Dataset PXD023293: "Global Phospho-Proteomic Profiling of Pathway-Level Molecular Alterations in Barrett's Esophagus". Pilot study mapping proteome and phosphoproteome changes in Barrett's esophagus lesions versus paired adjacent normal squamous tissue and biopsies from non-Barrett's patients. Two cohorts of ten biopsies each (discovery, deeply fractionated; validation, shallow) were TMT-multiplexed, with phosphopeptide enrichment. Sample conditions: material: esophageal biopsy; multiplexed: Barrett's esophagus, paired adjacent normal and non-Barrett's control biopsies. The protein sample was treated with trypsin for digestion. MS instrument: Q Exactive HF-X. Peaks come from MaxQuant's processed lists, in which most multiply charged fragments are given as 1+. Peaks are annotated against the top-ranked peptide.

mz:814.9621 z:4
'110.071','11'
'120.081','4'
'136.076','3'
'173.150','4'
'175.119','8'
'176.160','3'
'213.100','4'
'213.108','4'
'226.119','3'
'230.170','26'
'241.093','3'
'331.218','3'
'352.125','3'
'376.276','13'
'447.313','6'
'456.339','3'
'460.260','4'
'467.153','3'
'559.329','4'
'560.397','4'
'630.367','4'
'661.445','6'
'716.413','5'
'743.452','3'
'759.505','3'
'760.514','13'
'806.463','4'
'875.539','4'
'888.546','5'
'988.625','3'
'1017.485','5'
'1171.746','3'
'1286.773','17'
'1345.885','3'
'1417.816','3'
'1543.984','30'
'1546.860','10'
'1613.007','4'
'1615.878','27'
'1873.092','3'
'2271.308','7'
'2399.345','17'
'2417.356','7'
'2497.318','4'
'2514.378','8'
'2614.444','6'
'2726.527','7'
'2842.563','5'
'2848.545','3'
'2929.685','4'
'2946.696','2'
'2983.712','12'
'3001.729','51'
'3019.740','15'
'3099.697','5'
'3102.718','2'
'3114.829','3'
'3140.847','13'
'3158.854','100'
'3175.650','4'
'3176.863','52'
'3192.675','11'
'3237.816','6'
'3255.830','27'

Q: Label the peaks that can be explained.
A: tag ion = 230.170; b1 = 331.218; y1 = 376.276; y2 = 447.313; b2 = 460.260; b3 = 559.329; y3 = 560.397; b4 = 630.367; y4 = 661.445; b5 = 743.452; y5 = 760.514; y6 = 875.539; y7 = 988.625; b7 = 1171.746; b8 = 1286.773; y8 = 1345.885; b9 = 1417.816; y10 = 1543.984; b10 = 1546.860; y11-98 = 1613.007; b11-98 = 1615.878; y13-98 = 1873.092; b16-98 = 2399.345; b16 = 2497.318; y16 = 2514.378

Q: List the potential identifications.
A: [+229.1629]-TEVALAK[+229.1629]DMES[+79.9663]PTK[+229.1629]LDVTLAK[+229.1629] [99%]

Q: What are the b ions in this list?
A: b1, b2, b3, b4, b5, b7, b8, b9, b10 and b16.

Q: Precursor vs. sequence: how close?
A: Calc. m/z 814.9626, error -0.6 ppm.

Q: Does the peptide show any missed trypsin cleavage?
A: 2, located after K7 and K14.